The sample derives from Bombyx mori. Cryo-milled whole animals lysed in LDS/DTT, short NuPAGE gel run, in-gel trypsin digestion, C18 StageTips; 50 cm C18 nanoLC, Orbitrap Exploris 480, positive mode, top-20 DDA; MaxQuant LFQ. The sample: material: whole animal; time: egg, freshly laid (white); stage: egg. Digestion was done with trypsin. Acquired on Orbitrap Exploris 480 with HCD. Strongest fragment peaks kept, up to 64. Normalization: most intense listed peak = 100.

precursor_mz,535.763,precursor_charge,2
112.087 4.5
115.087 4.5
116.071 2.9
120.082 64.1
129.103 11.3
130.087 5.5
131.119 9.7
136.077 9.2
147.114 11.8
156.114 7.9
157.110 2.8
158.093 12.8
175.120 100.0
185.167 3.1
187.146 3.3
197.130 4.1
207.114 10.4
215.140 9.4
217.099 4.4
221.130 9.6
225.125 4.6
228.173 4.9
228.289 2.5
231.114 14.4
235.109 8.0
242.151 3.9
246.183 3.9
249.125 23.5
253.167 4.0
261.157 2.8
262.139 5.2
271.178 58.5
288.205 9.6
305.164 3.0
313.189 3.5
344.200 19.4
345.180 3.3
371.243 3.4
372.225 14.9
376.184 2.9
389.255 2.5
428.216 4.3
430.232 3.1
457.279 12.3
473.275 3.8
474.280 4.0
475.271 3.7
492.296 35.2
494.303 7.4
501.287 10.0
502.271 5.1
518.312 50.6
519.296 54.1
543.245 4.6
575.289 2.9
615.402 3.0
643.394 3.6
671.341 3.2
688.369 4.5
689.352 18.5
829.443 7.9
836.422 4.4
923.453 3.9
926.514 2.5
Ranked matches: no reliable match